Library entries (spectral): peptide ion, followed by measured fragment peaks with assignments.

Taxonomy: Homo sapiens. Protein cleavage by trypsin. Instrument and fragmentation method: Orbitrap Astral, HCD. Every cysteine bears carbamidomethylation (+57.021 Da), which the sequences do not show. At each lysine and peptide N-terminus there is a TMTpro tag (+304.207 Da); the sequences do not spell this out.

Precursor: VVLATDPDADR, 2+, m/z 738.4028
112.087;1.8 imm R-NH3,
116.071;1.4,
157.109;1.1 y1-H2O,
158.092;2.8 y1-NH3,
175.118;28.6 y1,
213.086;3.0 internal DP,
230.169;5.1,
233.181;1.4,
255.109;1.0,
273.118;3.1 y2-NH3,
284.123;2.8 internal PDA,
290.146;1.7 y2,
305.215;6.2 whole tag,
308.720;1.1,
344.155;1.6 y3-NH3,
361.183;38.5 y3,
376.287;11.9 a1,
399.150;4.3 internal DPDA,
404.282;25.0 b1,
416.177;2.1,
459.186;2.4 y4-NH3,
475.354;1.7 a2,
503.352;15.5 b2,
513.230;2.6,
555.250;2.9 y5-H2O,
556.236;4.3 y5-NH3,
573.261;100.0 y5,
588.441;1.7 a3,
616.432;8.7 b3,
670.275;1.3 y6-H2O,
687.472;5.4 b4,
688.292;1.1 y6,
743.414;1.1,
788.517;3.4 b5,
860.374;1.7 y8,
885.532;1.5 b6-H2O,
903.546;15.0 b6,
973.453;4.3 y9,
1072.527;6.0 y10,
1171.607;1.4,
1297.657;1.1,
1301.701;1.7 b10,
1313.665;2.9,
1314.665;6.0,
1316.660;1.5,
1317.676;2.7,
1318.672;4.8,
1320.689;6.5
Conf.: 0.99